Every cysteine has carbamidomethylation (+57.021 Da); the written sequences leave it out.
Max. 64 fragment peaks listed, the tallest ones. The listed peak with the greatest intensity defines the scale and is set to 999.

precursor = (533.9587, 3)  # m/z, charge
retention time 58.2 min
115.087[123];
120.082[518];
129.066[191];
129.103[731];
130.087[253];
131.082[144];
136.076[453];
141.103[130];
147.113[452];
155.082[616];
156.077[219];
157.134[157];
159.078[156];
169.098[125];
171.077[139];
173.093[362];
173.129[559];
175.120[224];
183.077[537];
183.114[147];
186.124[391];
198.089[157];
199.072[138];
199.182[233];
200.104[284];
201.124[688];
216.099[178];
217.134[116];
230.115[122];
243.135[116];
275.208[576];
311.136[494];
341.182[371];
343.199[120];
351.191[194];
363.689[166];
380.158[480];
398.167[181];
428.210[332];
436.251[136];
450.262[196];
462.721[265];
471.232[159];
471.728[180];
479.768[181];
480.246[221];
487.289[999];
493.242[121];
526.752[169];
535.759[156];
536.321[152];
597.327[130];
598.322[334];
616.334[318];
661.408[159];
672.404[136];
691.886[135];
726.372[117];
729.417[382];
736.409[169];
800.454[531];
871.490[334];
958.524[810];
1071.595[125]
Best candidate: EAQSLISAAIEPDKK
Est. probability: 99%
Modified residues: none | Calculated mass: 1598.8516 Da | Precursor error: +1.7 ppm | Bonds covered: 8 of 14 | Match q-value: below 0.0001 | Protein's organism: Homo sapiens | Neutral mass: 1598.854 Da
Matched peaks: 129.103 [y1-H2O], 130.087 [y1-NH3], 147.113 [y1], 173.093 [a2], 183.077 [b2-H2O], 230.115 [internal-SAA], 275.208 [y2], 311.136 [b3-H2O], 341.182 [internal-PDK], 343.199 [internal-ISAA], 398.167 [b4-H2O], 436.251 [y8 2+], 479.768 [y9 2+], 487.289 [y4], 598.322 [y5-H2O], 616.334 [y5], 691.886 [y13-NH3 2+], 729.417 [y6], 800.454 [y7], 871.490 [y8], 958.524 [y9]

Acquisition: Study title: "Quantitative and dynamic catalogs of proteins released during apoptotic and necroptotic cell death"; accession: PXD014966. The specimen is from Homo sapiens. Sample details: time: 7 h; method: label-free. Enzyme: trypsin. Which fragmentation method? HCD.